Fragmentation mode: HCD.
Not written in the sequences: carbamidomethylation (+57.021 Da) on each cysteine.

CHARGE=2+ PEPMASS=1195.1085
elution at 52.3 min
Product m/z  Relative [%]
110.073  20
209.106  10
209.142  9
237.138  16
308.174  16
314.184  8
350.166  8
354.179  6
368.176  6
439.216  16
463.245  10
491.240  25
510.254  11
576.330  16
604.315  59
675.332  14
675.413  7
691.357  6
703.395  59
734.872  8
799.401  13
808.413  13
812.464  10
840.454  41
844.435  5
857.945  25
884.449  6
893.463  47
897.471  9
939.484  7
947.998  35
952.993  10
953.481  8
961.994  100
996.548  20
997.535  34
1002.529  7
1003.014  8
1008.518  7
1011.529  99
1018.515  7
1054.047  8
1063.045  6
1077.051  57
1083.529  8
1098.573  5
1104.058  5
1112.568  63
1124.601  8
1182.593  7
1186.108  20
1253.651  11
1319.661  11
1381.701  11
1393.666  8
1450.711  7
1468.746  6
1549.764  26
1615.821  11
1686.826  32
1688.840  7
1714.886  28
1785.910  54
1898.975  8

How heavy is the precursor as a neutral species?
That works out to 2388.202 Da: (m/z − 1.00728) × 2.

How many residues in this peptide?
The peptide is 22 residues long.

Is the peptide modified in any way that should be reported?
No, there is none to report.

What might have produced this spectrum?
* GPQAHLVHGVQEQSFVAHVMAF 0.99

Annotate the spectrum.
Imm-H (110.073), internal AH (209.106), internal VH-CO (209.142), internal VH (237.138), internal VAH (308.174), b4+ (354.179), internal HVM (368.176), internal AHVM (439.216), a5+ (463.245), b5+ (491.240), y6+ (675.332), b13++ (691.357), b7+ (703.395), b14++ (734.872), b15-H2O++ (799.401), b15++ (808.413), a8+ (812.464), b8+ (840.454), b16++ (857.945), b17-H2O++ (884.449), b17++ (893.463), b9+ (897.471), b18-H2O++ (952.993), b18-NH3++ (953.481), b18++ (961.994), b10+ (996.548), b19-H2O++ (1002.529), b19-NH3++ (1003.014), y9+ (1008.518), b19++ (1011.529), y18++ (1018.515), y19++ (1054.047), b20++ (1077.051), b21-NH3++ (1104.058), b21++ (1112.568), b11+ (1124.601), parent-H2O++ (1186.108), b12+ (1253.651), b13+ (1381.701), y12+ (1393.666), b14-H2O+ (1450.711), b14+ (1468.746), y14+ (1549.764), b15+ (1615.821), y15+ (1686.826), b16+ (1714.886), b17+ (1785.910), y17+ (1898.975)

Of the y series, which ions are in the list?
y6, y9, y12, y14, y15, y17, y18 and y19.

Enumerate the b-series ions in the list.
b4, b5, b7, b8, b9, b10, b11, b12, b13, b14, b15, b16, b17, b18, b19, b20 and b21.